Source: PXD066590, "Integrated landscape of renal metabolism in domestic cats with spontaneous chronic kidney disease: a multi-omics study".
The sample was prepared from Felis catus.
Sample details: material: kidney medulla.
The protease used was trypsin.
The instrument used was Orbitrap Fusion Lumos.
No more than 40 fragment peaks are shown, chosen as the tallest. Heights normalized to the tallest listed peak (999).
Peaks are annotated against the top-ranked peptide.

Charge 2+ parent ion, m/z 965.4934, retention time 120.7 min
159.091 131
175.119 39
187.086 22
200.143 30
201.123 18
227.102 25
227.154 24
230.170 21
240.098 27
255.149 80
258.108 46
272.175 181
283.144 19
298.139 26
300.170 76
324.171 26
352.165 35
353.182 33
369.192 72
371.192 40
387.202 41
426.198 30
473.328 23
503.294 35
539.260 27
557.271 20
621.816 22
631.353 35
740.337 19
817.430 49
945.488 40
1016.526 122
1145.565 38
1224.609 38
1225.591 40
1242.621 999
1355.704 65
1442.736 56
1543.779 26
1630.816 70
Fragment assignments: 175.12: y1; 503.29: y5; 631.35: y6; 817.43: y7; 945.49: y8; 1016.53: y9; 1145.57: y10; 1242.62: y11; 621.82: y11 2+; 1355.70: y12; 1442.74: y13; 1543.78: y14; 1630.82: y15; 300.17: b2; 387.20: b3; 1224.61: y11-H2O; 1225.59: y11-NH3; 369.19: b3-H2O; 557.27: b5-H2O; 272.18: a2; 201.12: internal LS; 227.10: internal PE; 298.14: internal PEA; 426.20: internal PEAQ; 740.34: internal PEAQWQ; 159.09: imm. W
Top candidate: WLSTSIPEAQWQGSLAR 99%
PTMs: none | Formula: C87H132N24O26 | Theoretical neutral mass: 1928.9745 Da | Intensity explained: 84% | Backbone bonds with an ion: 12 of 16 | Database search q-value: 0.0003 | Protein match: Fatty acid synthase (FASN, A0ABI7YDG3)